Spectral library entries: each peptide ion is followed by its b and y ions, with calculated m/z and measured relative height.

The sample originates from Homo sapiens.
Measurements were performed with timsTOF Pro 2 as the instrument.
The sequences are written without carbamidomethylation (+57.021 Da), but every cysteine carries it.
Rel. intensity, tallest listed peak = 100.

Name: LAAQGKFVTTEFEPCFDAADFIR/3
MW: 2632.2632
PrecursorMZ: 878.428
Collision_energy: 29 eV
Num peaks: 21
384.2242 47 b4
435.2714 49 y3
573.8113 44 b11^2+
606.2793 60 y10^2+
647.3455 38 b12^2+
670.8006 10 y11^2+
692.3726 44 y6
711.8668 100 b13^2+
815.4774 37 b8
840.4085 48 b15^2+
913.9427 53 b16^2+
916.5251 12 b9
954.4680 29 y8
1006.9747 52 b18^2+
1042.4933 43 b19^2+
1146.6154 32 b11
1211.5514 43 y10
1225.0782 68 y21^2+
1230.0830 51 b22^2+
1293.6837 21 b12
1422.7263 13 b13

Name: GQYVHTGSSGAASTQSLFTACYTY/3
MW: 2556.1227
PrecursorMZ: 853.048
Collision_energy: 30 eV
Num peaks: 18
283.1288 69 y2
446.1922 52 y3
585.2780 43 b5
606.2228 63 y4
677.2599 12 y5
760.3422 48 b16^2+
778.3076 45 y6
816.8843 100 b17^2+
830.3792 38 b8
890.4185 74 b18^2+
925.3760 48 y7
940.9423 71 b19^2+
976.4609 88 b20^2+
1045.4697 14 b11
1056.4762 86 b21^2+
1116.5068 42 b12
1138.0078 74 b22^2+
1188.5317 60 b23^2+

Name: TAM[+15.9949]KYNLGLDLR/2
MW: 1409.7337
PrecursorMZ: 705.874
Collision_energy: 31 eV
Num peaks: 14
288.2030 85 y2
320.1275 54 b3
403.2299 45 y3
448.2224 82 b4
516.3140 86 y4
573.3355 42 y5
611.2858 46 b5
686.4196 32 y6
800.4625 51 y7
838.4128 100 b7
963.5258 51 y8
1091.6207 79 y9
1123.5452 54 b10
1238.6561 30 y10

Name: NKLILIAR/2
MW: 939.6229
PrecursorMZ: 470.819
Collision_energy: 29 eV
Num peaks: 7
246.1561 80 y2
359.2401 77 y3
472.3242 45 y4
582.3973 62 b5
585.4083 76 y5
698.4923 100 y6
826.5873 50 y7

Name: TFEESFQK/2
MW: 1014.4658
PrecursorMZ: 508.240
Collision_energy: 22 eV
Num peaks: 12
249.1234 11 b2
275.1714 8 y2
378.1660 7 b3
422.2398 8 y3
507.2086 8 b4
509.2718 7 y4
594.2406 8 b5
638.3144 53 y5
741.3090 5 b6
767.3570 100 y6
869.3676 6 b7
914.4254 9 y7

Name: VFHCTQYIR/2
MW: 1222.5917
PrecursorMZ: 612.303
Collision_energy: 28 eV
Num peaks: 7
384.2030 69 b3
544.2336 34 b4
680.3726 51 y5
773.3399 46 b6
840.4033 93 y6
977.4622 100 y7
1049.4873 22 b8

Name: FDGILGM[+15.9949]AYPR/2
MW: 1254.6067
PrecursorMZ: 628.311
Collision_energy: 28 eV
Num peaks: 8
320.1241 65 b3
433.2082 76 b4
435.2350 55 y3
506.2722 65 y4
710.3290 100 y6
823.4131 80 y7
936.4971 48 y8
993.5186 52 y9

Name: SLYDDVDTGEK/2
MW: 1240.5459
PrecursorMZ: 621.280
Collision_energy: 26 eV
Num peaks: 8
364.1867 82 b3
479.2137 66 b4
549.2515 65 y5
648.3199 100 y6
763.3469 67 y7
808.3359 70 b7
878.3738 64 y8
1041.4371 90 y9

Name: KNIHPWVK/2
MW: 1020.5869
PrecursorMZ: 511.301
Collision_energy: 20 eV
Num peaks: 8
432.2605 47 y3
493.2881 46 b4
529.3133 75 y4
666.3722 83 y5
776.4202 53 b6
779.4563 70 y6
875.4886 58 b7
893.4992 100 y7

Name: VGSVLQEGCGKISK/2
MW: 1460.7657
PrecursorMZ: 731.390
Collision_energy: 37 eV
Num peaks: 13
244.1292 100 b3
343.1976 65 b4
347.2289 48 y3
475.3239 50 y4
532.3453 52 y5
692.3760 29 y6
713.3828 41 b7
749.3975 31 y7
878.4400 46 y8
1006.4986 82 y9
1119.5826 50 y10
1228.6354 31 b12
1315.6675 31 b13

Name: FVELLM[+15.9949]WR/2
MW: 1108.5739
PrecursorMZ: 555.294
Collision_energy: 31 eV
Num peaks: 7
361.1983 37 y2
376.1867 36 b3
508.2337 41 y3
621.3177 39 y4
734.4018 41 y5
863.4444 100 y6
962.5128 55 y7

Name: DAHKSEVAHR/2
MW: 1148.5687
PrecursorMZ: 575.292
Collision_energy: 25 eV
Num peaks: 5
324.1302 87 b3
611.3260 13 y5
698.3580 58 y6
826.4530 99 y7
963.5119 100 y8